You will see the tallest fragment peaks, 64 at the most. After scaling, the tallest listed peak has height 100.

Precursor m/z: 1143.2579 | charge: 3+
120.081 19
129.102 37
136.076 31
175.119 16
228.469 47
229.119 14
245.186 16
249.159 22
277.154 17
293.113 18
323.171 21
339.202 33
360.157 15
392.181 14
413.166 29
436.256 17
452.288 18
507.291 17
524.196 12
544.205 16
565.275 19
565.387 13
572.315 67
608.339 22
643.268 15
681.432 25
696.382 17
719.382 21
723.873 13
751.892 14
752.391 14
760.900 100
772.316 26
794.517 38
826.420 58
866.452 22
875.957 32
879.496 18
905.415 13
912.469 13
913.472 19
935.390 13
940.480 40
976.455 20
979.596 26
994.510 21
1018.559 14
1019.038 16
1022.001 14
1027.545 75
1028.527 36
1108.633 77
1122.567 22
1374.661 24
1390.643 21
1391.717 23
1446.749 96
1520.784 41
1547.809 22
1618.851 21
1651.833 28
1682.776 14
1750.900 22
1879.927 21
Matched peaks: 120.081 [imm. F] | 136.076 [imm. Y] | 175.119 [y_1+] | 323.171 [internal PPQ] | 339.202 [internal PQL] | 436.256 [internal PPQL] | 507.291 [internal PPQLA] | 572.315 [y_5+] | 608.339 [internal PPQLAT] | 719.382 [y_6+] | 723.873 [y_12++] | 866.452 [y_7+] | 905.415 [b_10+] | 976.455 [b_11+] | 994.510 [y_8+] | 1019.038 [y_18-NH3++] | 1027.545 [y_18++] | 1122.567 [y_9+] | 1374.661 [b_15+] | 1446.749 [y_12+] | 1547.809 [y_13+]
Assignment: GYGMASPGLAAPSLTPPQLATPNLQQFFPQATR
Probability: 0.90
Not ruled out: none in contention
Error: +3.6 ppm
Intensity explained: 35%
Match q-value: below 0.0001
Source protein: Cip1-interacting zinc finger protein (CIZ1, Q9ULV3)
Residues: 124-156
Probable second peptide in the scan: KTPIQILGQEPDAEMVEYLI/2 at m/z 1144.10, with 245.186 [y_2+] | 681.432 [b_6+] | 794.517 [b_7+] | 979.596 [b_9+] | 1108.633 [b_10+] | 1651.833 [b_15+] | 1750.900 [b_16+]

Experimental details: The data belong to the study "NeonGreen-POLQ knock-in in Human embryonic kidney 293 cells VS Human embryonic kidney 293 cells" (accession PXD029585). The sample comes from Homo sapiens. Conditions of this sample: strain: HEK-293T; material: nuclear extract; extract: mNeonGreen-Trap immunoprecipitation. Proteins were subjected to digestion with trypsin. MS2 spectra: HCD, acquired on Orbitrap Exploris 480.